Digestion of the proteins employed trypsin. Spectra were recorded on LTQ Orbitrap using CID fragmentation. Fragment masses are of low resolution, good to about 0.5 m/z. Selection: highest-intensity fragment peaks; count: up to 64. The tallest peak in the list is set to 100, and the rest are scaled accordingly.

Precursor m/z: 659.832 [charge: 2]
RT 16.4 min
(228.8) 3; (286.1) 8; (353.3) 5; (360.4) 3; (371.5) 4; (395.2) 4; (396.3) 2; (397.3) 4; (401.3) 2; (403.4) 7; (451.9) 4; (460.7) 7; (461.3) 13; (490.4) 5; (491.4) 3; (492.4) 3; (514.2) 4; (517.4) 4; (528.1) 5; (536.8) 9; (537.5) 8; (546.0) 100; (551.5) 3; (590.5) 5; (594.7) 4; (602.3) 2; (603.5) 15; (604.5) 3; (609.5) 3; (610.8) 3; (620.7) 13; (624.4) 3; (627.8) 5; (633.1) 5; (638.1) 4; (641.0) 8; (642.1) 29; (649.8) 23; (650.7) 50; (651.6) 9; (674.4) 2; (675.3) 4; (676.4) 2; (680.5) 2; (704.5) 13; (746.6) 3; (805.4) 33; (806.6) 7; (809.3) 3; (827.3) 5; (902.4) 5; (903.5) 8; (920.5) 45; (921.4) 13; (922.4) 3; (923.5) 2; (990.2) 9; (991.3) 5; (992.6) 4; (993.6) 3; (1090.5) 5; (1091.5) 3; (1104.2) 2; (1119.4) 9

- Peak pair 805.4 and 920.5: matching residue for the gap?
  The difference is 115.1, which corresponds to aspartate (D), residue mass 115.0.

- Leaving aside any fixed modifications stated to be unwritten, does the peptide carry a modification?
  No modifications to list.

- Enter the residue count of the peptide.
  Length: 12 residues.

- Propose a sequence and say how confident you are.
  LDGLDTNETGKR
Probability: 99%

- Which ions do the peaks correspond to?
  * 360.4 = y3
* 461.3 = y4
* 514.2 = b5
* 536.8 = y10-H2O++
* 546.0 = y10++
* 590.5 = y5
* 603.5 = y11++
* 650.7 = precursor-H2O++
* 704.5 = y6
* 805.4 = y7
* 902.4 = y8-H2O
* 903.5 = y8-NH3
* 920.5 = y8
* 921.4 = y8 isotope
* 1090.5 = y10
* 1091.5 = y10 isotope